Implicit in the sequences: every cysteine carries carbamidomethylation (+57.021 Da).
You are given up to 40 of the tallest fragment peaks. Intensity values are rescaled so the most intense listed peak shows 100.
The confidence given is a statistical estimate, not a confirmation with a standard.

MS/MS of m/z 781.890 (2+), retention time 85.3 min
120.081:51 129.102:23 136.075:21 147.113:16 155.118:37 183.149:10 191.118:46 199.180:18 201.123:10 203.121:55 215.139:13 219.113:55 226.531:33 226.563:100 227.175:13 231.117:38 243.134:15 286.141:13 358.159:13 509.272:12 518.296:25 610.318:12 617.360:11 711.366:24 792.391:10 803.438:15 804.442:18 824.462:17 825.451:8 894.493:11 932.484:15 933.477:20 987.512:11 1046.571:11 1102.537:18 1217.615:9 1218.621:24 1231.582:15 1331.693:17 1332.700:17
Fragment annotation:
120.08	F immonium
129.10	y1-H2O
136.08	Y immonium
147.11	y1
191.12	a2
219.11	b2
358.16	internal LED
509.27	y4
610.32	y5
711.37	y6
987.51	y8
1102.54	y9
1231.58	y10
Rank 1: AFLEDYLTTYAQK
Certainty: 99%
Other candidates: none
Calculated monoisotopic mass: 1561.7664 Da
Explained intensity: 35%
Bonds covered: 8 of 12
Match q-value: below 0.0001
Protein match: Uncharacterized protein (Ferpe_0322, H9UAC0)
Protein positions: 318-330
Organism: Fervidobacterium pennivorans
Precursor neutral mass: 1561.765 Da
Order not shown by the fragments: A1-F2, Y6-L7, Y10-Q12

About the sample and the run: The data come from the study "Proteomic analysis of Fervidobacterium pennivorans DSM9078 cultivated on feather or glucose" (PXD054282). Sampled organism(s): Fervidobacterium pennivorans DSM 9078. The study asks which enzymes the thermophilic anaerobe Fervidobacterium pennivorans DSM 9078 uses to degrade chicken feather keratin. Cells were grown with feather or glucose as the sole carbon source, and both the cellular proteome and the exoproteome were analysed by label-free shotgun proteomics. Digestion of the proteins employed trypsin. Recorded on Orbitrap Exploris 480.